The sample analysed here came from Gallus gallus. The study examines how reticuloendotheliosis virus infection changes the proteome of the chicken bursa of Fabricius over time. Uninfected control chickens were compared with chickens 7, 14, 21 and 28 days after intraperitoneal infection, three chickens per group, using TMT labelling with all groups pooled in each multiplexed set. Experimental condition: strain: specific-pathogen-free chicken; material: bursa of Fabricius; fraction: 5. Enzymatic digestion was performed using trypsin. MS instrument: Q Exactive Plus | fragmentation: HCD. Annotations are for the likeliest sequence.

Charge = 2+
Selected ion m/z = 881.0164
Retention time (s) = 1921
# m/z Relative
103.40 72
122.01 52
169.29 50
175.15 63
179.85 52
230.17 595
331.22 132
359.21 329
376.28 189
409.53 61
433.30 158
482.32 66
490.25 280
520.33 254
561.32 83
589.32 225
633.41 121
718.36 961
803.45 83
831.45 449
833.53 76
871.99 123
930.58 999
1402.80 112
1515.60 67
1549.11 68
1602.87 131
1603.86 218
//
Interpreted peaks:
m/z 230.17: intact tag
m/z 331.22: a1
m/z 359.21: b1
m/z 376.28: y1
m/z 433.30: y2
m/z 490.25: b2
m/z 520.33: y3
m/z 561.32: a3
m/z 589.32: b3
m/z 633.41: y4
m/z 718.36: b4
m/z 803.45: a5
m/z 831.45: b5
m/z 833.53: y6
m/z 871.99: p-H2O^2
m/z 930.58: y7
m/z 1402.80: y11
Best hit: [TMT6plex]-EMVEIPSLLSGK[TMT6plex]
Confidence: 0.99
Molecular formula: C73[13C]8H139N15[15N]2O23S; Theoretical neutral mass: 1760.0160 Da; Matched intensity: 85%; Cleavages seen: 10 of 11; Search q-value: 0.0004; Source protein: Desmoglein 2 (DSG2, A0A8V0XGN8); Location: 967-978; Measured neutral mass: 1760.018 Da